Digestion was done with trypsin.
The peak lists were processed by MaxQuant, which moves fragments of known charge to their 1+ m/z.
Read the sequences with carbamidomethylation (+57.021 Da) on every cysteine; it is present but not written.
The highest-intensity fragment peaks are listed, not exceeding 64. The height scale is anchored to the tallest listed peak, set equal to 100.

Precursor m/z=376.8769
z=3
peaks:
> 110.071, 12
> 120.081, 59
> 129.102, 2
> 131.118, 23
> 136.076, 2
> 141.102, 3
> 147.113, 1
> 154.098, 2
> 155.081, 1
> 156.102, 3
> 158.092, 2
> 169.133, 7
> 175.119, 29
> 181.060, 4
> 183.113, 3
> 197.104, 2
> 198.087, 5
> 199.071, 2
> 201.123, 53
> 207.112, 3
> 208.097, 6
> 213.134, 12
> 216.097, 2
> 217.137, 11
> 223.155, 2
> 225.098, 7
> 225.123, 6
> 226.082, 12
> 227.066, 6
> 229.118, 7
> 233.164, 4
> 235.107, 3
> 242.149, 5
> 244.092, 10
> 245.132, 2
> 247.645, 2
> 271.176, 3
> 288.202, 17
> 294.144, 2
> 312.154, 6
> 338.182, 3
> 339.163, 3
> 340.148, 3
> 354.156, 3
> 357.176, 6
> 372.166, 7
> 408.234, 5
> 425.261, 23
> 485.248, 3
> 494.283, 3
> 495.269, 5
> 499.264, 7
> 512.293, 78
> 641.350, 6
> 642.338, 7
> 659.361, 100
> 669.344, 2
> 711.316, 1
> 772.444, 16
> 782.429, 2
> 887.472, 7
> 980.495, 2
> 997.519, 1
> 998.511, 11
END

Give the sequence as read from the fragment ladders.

Precursor at m/z 376.8769 and 3+, hence neutral mass 1127.609 Da.

The y-ion series, read from the C-terminus, with a start of 19.018 (water plus a proton):
y1 175.119: +156.101 = R
y2 288.202: +113.083 = L/I
y3 425.261: +137.059 = H
y4 512.293: +87.032 = S
y5 659.361: +147.068 = F
y6 772.444: +113.083 = L/I
y7 887.472: +115.028 = D
Last y -> MH+ (whole peptide): 241.14 = a gap consistent with L/I + Q

The b-ion series, read from the N-terminus, with a start of 1.007 (one proton):
b2 242.149: +241.142 = a gap consistent with L/I + Q
b3 357.176: +115.027 = D

Result: [gap 241.142]DLFSHLR, incomplete where a mass is shown. I and L are not distinguished.

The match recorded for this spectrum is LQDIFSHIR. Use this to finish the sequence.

LQ accounts for the 241.142 gap (calc. 241.143).
Whole peptide: calculated 1127.609 Da, measured 1127.609.

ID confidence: very strong
Peak identities: 110.071 = immonium H, 120.081 = immonium F, 158.092 = y1-NH3, 175.119 = y1, 197.104 = int. SH-CO, 201.123 = int. DI-CO, 207.112 = int. FS-CO, 213.134 = y3++, 216.097 = int. QD-CO, 225.098 = int. SH, 225.123 = b2-NH3, 229.118 = int. DI, 235.107 = int. FS, 242.149 = b2, 244.092 = int. QD, 247.645 = y4-H2O++, 271.176 = y2-NH3, 288.202 = y2, 338.182 = int. SHI, 339.163 = b3-H2O, 340.148 = b3-NH3, 354.156 = int. FSH-H2O, 357.176 = b3, 372.166 = int. FSH, 408.234 = y3-NH3, 425.261 = y3, 485.248 = int. IFSH, 494.283 = y4-H2O, 495.269 = y4-NH3, 499.264 = y8-H2O++, 512.293 = y4, 641.350 = y5-H2O, 642.338 = y5-NH3, 659.361 = y5, 772.444 = y6, 887.472 = y7, 997.519 = y8-H2O, 998.511 = y8-NH3